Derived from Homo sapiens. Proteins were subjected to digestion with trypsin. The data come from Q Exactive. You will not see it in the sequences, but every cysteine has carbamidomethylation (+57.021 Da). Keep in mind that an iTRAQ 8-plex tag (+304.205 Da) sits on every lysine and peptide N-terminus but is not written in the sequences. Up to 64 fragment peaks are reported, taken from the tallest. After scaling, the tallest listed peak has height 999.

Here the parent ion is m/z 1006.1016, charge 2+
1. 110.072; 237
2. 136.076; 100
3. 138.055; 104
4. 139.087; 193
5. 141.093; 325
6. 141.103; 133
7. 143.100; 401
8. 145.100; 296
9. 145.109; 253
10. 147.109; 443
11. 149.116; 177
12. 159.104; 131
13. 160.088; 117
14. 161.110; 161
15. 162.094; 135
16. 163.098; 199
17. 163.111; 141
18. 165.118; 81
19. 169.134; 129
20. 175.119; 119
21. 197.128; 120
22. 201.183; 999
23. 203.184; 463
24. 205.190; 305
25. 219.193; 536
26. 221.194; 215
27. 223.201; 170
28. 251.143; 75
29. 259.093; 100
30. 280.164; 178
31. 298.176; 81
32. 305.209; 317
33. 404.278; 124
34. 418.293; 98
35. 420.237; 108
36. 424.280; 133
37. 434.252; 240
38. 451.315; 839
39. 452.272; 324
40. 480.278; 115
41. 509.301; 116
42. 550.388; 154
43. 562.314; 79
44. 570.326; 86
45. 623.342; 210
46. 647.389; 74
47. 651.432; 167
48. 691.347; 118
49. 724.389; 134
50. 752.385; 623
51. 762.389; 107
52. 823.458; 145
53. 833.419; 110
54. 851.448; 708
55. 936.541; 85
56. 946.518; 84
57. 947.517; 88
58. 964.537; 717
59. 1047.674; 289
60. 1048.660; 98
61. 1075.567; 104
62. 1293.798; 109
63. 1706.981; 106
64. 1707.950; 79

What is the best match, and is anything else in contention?
FGNEVIPVTVTVK
Chance of being right: 0.99

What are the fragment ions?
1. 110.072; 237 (unknown)
2. 136.076; 100 (unknown)
3. 138.055; 104 (unknown)
4. 139.087; 193 (unknown)
5. 141.093; 325 (unknown)
6. 141.103; 133 (unknown)
7. 143.100; 401 (unknown)
8. 145.100; 296 (unknown)
9. 145.109; 253 (unknown)
10. 147.109; 443 (unknown)
11. 149.116; 177 (unknown)
12. 159.104; 131 (unknown)
13. 160.088; 117 (unknown)
14. 161.110; 161 (unknown)
15. 162.094; 135 (unknown)
16. 163.098; 199 (unknown)
17. 163.111; 141 (unknown)
18. 165.118; 81 (unknown)
19. 169.134; 129 (unknown)
20. 175.119; 119 (unknown)
21. 197.128; 120 (unknown)
22. 201.183; 999 (unknown)
23. 203.184; 463 (unknown)
24. 205.190; 305 (unknown)
25. 219.193; 536 (unknown)
26. 221.194; 215 (unknown)
27. 223.201; 170 (unknown)
28. 251.143; 75 (unknown)
29. 259.093; 100 (unknown)
30. 280.164; 178 (internal-PVT-H2O)
31. 298.176; 81 (internal-PVT)
32. 305.209; 317 (cleaved tag)
33. 404.278; 124 (unknown)
34. 418.293; 98 (unknown)
35. 420.237; 108 (unknown)
36. 424.280; 133 (a(1))
37. 434.252; 240 (unknown)
38. 451.315; 839 (y(1))
39. 452.272; 324 (b(1))
40. 480.278; 115 (unknown)
41. 509.301; 116 (b(2))
42. 550.388; 154 (y(2))
43. 562.314; 79 (unknown)
44. 570.326; 86 (unknown)
45. 623.342; 210 (b(3))
46. 647.389; 74 (unknown)
47. 651.432; 167 (y(3))
48. 691.347; 118 (unknown)
49. 724.389; 134 (a(4))
50. 752.385; 623 (b(4))
51. 762.389; 107 (unknown)
52. 823.458; 145 (a(5))
53. 833.419; 110 (unknown)
54. 851.448; 708 (b(5))
55. 936.541; 85 (a(6))
56. 946.518; 84 (b(6)-H2O)
57. 947.517; 88 (b(6)-NH3)
58. 964.537; 717 (b(6))
59. 1047.674; 289 (y(7))
60. 1048.660; 98 (unknown)
61. 1075.567; 104 (unknown)
62. 1293.798; 109 (unknown)
63. 1706.981; 106 (unknown)
64. 1707.950; 79 (unknown)

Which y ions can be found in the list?
y1, y2, y3 and y7.

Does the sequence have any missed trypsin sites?
No missed cleavages.

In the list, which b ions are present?
b1, b2, b3, b4, b5 and b6.

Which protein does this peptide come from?
Acetyl-CoA acetyltransferase, mitochondrial (ACAT1, P24752), residues 231 to 243.